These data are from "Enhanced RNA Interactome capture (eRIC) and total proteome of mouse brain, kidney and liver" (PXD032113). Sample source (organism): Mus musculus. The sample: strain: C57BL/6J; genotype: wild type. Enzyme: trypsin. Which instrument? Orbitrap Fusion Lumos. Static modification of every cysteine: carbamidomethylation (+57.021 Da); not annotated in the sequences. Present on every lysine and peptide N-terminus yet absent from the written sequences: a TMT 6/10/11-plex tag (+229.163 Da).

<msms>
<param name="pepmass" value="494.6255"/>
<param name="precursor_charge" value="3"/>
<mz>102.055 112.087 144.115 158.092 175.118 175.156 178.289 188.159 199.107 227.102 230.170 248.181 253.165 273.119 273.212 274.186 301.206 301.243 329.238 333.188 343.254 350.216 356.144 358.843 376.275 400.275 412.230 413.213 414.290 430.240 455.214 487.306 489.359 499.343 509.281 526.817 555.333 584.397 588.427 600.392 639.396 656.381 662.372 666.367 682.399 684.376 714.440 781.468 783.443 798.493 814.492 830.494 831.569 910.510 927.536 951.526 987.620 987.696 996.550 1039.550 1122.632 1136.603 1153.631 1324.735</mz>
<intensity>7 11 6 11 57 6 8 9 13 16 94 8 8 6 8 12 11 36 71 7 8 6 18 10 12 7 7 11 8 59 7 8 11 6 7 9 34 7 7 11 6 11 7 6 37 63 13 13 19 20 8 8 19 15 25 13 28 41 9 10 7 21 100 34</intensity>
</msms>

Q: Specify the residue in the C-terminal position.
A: Arginine (R)

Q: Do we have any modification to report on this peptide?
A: The answer is no.

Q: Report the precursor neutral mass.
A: The calculation (m/z − 1.00728) × 3 returns 1480.855 Da.

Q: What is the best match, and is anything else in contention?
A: VPEEVLRPSAR (confidence 0.99)

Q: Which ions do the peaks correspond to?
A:
* 102.055 = imm(E)
* 112.087 = imm(R-17)
* 158.092 = y1-17
* 175.118 = y1
* 199.107 = int(PE-28)
* 227.102 = int(PE)
* 230.170 = intact tag
* 301.243 = a1
* 329.238 = b1
* 333.188 = y3
* 350.216 = y6^2
* 356.144 = int(PEE)
* 412.230 = y4-18
* 413.213 = y4-17
* 430.240 = y4
* 455.214 = int(PEEV)
* 526.817 = b7^2
* 555.333 = b3
* 656.381 = a4
* 666.367 = b4-18
* 682.399 = y6-17
* 684.376 = b4
* 781.468 = y7-17
* 783.443 = b5
* 798.493 = y7
* 910.510 = y8-17
* 927.536 = y8
* 1039.550 = y9-17
* 1136.603 = y10-17
* 1153.631 = y10

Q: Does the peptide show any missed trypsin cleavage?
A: Count: 0.

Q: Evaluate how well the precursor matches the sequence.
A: Since the calculated m/z is 494.6261, the error works out to -1.2 ppm.

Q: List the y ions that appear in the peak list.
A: y1, y3, y4, y6, y7, y8 and y10.

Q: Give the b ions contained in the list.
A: b1, b3, b4, b5 and b7.